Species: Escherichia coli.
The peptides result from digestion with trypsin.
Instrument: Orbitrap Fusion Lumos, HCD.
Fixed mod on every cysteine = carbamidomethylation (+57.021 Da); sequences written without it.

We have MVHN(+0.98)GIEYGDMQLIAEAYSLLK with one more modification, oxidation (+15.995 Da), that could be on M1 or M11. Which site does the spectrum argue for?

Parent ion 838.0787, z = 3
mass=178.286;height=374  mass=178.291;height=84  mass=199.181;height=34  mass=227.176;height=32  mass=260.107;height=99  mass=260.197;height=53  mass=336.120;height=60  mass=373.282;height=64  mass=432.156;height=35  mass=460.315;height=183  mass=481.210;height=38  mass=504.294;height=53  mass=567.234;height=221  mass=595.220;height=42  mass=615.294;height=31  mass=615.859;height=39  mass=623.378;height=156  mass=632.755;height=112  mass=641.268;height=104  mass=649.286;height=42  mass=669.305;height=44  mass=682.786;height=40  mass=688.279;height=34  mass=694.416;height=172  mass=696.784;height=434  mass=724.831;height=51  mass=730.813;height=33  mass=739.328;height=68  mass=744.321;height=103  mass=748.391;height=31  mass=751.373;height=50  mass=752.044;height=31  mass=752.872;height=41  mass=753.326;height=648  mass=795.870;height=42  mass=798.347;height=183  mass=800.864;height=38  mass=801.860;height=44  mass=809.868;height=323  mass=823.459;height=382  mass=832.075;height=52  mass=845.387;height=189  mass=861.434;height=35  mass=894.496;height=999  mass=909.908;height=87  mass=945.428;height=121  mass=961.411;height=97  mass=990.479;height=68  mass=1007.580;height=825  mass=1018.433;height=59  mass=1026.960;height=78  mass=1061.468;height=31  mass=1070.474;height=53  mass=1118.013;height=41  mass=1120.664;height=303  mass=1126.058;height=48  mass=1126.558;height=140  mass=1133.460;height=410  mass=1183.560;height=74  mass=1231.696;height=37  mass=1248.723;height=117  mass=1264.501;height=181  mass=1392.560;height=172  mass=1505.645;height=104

Modification site M1, peptide M(+15.99)VHN(+0.98)GIEYGDMQLIAEAYSLLK. Localization to M1 is in line with b10 2+ at 567.234, b7 at 798.347 and b10 at 1133.460; localization to M11 is not.

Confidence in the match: 90%
Ions assigned:
199.181 → LI-CO internal
227.176 → LI internal
260.107 → MQ internal
260.197 → y2
336.120 → YGD internal
373.282 → y3
432.156 → GDMQ internal
460.315 → y4
481.210 → b8 2+
504.294 → y9 2+
567.234 → b10 2+
615.859 → y11-H2O 2+
623.378 → y5
632.755 → b11 2+
669.305 → b6
694.416 → y6
696.784 → b12 2+
744.321 → b13-H2O 2+
753.326 → b13 2+
798.347 → b7
800.864 → b14-H2O 2+
809.868 → b14 2+
823.459 → y7
832.075 → prec-H2O 3+
845.387 → b15 2+
894.496 → y8
909.908 → b16 2+
945.428 → b17 2+
961.411 → b8
1007.580 → y9
1018.433 → b9
1026.960 → b18 2+
1061.468 → b19-H2O 2+
1070.474 → b19 2+
1118.013 → b20-H2O 2+
1120.664 → y10
1133.460 → b10
1183.560 → b21 2+
1231.696 → y11-NH3
1248.723 → y11
1264.501 → b11
1392.560 → b12
1505.645 → b13